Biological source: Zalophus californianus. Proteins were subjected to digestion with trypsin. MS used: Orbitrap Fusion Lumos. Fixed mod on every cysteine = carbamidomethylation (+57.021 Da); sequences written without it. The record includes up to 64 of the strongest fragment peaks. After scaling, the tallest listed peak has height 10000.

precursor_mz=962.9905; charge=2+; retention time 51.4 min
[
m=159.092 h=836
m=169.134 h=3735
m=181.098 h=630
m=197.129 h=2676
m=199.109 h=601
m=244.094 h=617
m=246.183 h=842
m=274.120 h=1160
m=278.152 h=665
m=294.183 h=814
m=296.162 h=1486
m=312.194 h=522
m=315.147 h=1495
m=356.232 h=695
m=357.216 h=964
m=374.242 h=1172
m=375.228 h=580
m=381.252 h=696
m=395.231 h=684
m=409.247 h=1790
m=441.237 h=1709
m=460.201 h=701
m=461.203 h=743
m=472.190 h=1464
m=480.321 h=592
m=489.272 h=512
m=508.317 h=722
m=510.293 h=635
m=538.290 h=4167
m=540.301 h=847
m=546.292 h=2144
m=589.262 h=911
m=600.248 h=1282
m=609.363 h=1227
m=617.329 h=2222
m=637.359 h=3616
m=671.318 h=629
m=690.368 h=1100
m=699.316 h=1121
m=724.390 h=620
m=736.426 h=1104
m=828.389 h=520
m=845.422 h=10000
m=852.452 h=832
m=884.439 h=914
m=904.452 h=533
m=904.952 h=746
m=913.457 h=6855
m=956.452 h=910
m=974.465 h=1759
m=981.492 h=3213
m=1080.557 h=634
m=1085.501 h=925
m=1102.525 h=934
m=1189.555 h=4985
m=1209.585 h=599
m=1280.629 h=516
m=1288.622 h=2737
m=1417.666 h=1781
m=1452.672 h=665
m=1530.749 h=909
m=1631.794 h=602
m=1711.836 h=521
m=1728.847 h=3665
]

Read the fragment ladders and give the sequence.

The 2+ precursor ion, m/z 962.9905, has neutral mass 1923.966 Da.

y ions in order from the C-terminus, measured from water plus a proton (19.018):
y2 246.183: +227.165 = a gap that may be K + V (this step gives no order)
y3 374.242: +128.059 = Q
y4 489.272: +115.030 = D
y5 546.292: +57.020 = G
y6 617.329: +71.037 = A
y8 845.422: +228.093 = a gap that may be D + L/I, or E + V, or M + P, or N + N (this step gives no order)
y9 974.465: +129.043 = E
y10 1102.525: +128.060 = Q
y11 1189.555: +87.030 = S
y12 1288.622: +99.067 = V
y13 1417.666: +129.044 = E
y14 1530.749: +113.083 = L/I
y15 1631.794: +101.045 = T
y16 1728.847: +97.053 = P
Intact peptide (MH+) less the final y ion: 196.13 = a gap that may be P + V (this step gives no order)

The b ladder begins at 1.007 (a proton) and is read from the N-terminus:
b2 197.129: +196.122 = a gap that may be P + V (this step gives no order)
b3 294.183: +97.054 = P
b4 395.231: +101.048 = T
b5 508.317: +113.086 = L/I
b6 637.359: +129.042 = E
b7 736.426: +99.067 = V
b ion 1080.557: +344.131 = a stretch that the mass alone does not identify

Reading, N- to C-terminus: [gap 196.122]PTLEVSQE[gap 228.093]AGDQ[gap 227.165] (unresolved stretches are given as masses). Any L could be I.

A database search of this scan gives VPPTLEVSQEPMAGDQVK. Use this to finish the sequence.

Gap 196.122 -> VP (196.121)
Gap 228.093 -> PM (228.093)
Gap 227.165 -> VK (227.163)
Its calculated mass is 1923.961 Da, and the precursor gives 1923.966.

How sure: 0.99
Peaks accounted for: 246.183 = y2, 374.242 = y3, 489.272 = y4, 546.292 = y5, 617.329 = y6, 845.422 = y8, 974.465 = y9, 1102.525 = y10, 1189.555 = y11, 1288.622 = y12, 1417.666 = y13, 1530.749 = y14, 1631.794 = y15, 1728.847 = y16, 913.457 = y17++, 197.129 = b2, 294.183 = b3, 395.231 = b4, 508.317 = b5, 637.359 = b6, 736.426 = b7, 1080.557 = b10, 356.232 = y3-H2O, 357.216 = y3-NH3, 828.389 = y8-NH3, 956.452 = y9-H2O, 1085.501 = y10-NH3, 1711.836 = y16-NH3, 904.452 = y17-H2O++, 904.952 = y17-NH3++, 169.134 = a2, 480.321 = a5, 609.363 = a6, 181.098 = int. PT-H2O, 199.109 = int. PT, 244.094 = int. DQ, 278.152 = int. PPT-H2O, 296.162 = int. PPT, 312.194 = int. PTL, 409.247 = int. PPTL, 441.237 = int. PTLE, 472.190 = int. PMAGD, 538.290 = int. PPTLE, 540.301 = int. PTLEV, 600.248 = int. PMAGDQ